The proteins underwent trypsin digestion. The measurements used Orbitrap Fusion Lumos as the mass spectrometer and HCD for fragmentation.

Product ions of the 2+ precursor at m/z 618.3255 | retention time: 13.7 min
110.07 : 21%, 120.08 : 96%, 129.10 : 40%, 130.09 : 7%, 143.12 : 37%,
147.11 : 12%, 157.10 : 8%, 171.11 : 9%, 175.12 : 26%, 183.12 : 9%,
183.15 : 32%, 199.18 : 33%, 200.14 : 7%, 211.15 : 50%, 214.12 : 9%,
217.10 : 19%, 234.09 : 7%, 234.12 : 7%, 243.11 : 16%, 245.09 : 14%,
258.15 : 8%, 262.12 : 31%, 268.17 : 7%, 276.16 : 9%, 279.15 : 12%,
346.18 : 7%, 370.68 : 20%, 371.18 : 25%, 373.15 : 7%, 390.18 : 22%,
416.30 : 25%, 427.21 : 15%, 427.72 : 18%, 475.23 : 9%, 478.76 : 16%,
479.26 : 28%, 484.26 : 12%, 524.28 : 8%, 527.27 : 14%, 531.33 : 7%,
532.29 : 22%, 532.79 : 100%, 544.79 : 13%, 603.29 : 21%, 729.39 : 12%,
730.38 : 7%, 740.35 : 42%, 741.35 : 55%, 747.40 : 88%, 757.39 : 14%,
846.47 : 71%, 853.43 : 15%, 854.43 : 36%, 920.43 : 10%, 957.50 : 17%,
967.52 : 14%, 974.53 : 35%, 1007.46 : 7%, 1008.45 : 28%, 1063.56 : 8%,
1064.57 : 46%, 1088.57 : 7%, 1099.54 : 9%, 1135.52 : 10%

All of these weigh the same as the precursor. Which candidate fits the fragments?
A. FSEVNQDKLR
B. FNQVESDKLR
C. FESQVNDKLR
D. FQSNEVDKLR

Answer: B
Matched fragment ions of the b and y series: 5 for A, 10 for B, 5 for C and 5 for D.

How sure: confident
Peak assignments: {"Imm-F": 120.08, "y1": 175.12, "a2": 234.12, "b2-17": 245.09, "b2": 262.12, "b3-17": 373.15, "b3": 390.18, "y3": 416.30, "y8-18(2+)": 478.76, "y8-17(2+)": 479.26, "y4": 531.33, "y9(2+)": 544.79, "y6-18": 729.39, "y6": 747.40, "y7": 846.47, "y8-17": 957.50, "y8": 974.53, "y9": 1088.57}